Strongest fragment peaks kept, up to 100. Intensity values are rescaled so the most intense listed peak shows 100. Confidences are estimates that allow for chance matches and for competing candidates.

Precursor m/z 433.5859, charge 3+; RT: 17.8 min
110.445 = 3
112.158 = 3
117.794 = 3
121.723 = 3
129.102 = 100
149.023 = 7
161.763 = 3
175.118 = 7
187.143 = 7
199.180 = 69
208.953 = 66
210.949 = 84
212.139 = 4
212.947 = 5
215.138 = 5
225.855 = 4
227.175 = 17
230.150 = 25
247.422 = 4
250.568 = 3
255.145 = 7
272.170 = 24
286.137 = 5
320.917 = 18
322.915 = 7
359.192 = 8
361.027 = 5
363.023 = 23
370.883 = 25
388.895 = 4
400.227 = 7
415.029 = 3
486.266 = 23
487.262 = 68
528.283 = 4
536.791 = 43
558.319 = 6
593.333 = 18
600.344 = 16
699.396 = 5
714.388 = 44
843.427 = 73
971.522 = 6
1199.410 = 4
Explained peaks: 175.118 (y1+), 187.143 (internal IT-CO), 199.180 (a2+), 212.139 (internal TK-H2O), 215.138 (internal IT), 227.175 (b2+), 230.150 (internal TK), 255.145 (y2-NH3+), 272.170 (y2+), 359.192 (internal TKE), 400.227 (y3+), 486.266 (y8++), 487.262 (y4+), 528.283 (y9-NH3++), 536.791 (y9++), 593.333 (y10++), 600.344 (y5+), 699.396 (b6+), 714.388 (y6+), 843.427 (y7+), 971.522 (y8+)
Rank 1: IITKENISQPR
P(correct): 99%
Modified residues: none; Formula: C56H99N17O18; Calculated mass: 1297.7354 Da; Precursor mass error: +0.4 ppm; Explained intensity: 55%; Cleavages seen: 10 of 10; Species: Homo sapiens; Measured neutral mass: 1297.736 Da

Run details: Origin (species): Homo sapiens. Conditions of this sample: material: urine; clinical group: healthy; extract: protein fraction (ultrafiltration retentate, digested); fraction: fraction 6; method: LC-MS/MS, Q Exactive. These are HCD spectra.